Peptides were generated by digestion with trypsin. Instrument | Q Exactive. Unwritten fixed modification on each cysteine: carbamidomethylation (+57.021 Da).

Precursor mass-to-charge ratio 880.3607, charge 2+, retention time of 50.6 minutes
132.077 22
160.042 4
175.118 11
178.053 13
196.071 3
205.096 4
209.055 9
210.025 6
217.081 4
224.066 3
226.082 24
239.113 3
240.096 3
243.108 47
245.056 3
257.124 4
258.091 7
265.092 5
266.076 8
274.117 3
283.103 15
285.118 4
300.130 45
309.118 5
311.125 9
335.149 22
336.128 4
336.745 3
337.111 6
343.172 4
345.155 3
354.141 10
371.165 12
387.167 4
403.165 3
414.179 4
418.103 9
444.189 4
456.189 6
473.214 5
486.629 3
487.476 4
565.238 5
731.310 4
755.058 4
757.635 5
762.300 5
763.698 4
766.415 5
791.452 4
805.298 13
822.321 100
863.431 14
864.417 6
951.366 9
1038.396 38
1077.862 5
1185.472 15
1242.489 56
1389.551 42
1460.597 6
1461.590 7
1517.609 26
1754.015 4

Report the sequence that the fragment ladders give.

Precursor at m/z 880.3607 and 2+, hence neutral mass 1758.707 Da.

From the C-terminus, the y series, with water plus one proton (19.018) as its origin:
y1 175.118: +156.100 = R
y2 335.149: +160.031 = C(+57.02)
y4 565.238: +230.089 = a gap consistent with E + T, or M + V
y6 822.321: +257.083 = a gap consistent with C(+57.02) + P, or E + Q
y7 951.366: +129.045 = E
y8 1038.396: +87.030 = S
y9 1185.472: +147.076 = F
y10 1242.489: +57.017 = G
y11 1389.551: +147.062 = F
y12 1460.597: +71.046 = A
y13 1517.609: +57.012 = G
From the final y ion to the full peptide (MH+): 242.11 = a gap consistent with N + Q

b-ion series, N-terminus onward, starting at 1.007 (a proton):
b2 243.108: +242.101 = a gap consistent with N + Q
b3 300.130: +57.022 = G
b4 371.165: +71.035 = A

These singly charged ions give only part of the sequence: [242.101]GAFGFSE[257.083][230.089]CR.

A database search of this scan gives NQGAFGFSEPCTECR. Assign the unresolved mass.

NQ accounts for the 242.101 gap (calc. 242.102).
PC(cam) accounts for the 257.083 gap (calc. 257.083).
TE accounts for the 230.089 gap (calc. 230.090).
Whole peptide: calculated 1758.709 Da, measured 1758.707.

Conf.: 0.99
Marked peaks:
  175.12 y1
  205.10 FG internal
  217.08 SE internal
  226.08 b2-NH3
  243.11 b2
  257.12 QGA internal
  258.09 PC internal
  283.10 b3-NH3
  300.13 b3
  335.15 y2
  343.17 a4
  354.14 b4-NH3
  371.17 b4
  565.24 y4
  805.30 y6-NH3
  822.32 y6
  951.37 y7
  1038.40 y8
  1185.47 y9
  1242.49 y10
  1389.55 y11
  1460.60 y12
  1461.59 y12 isotope
  1517.61 y13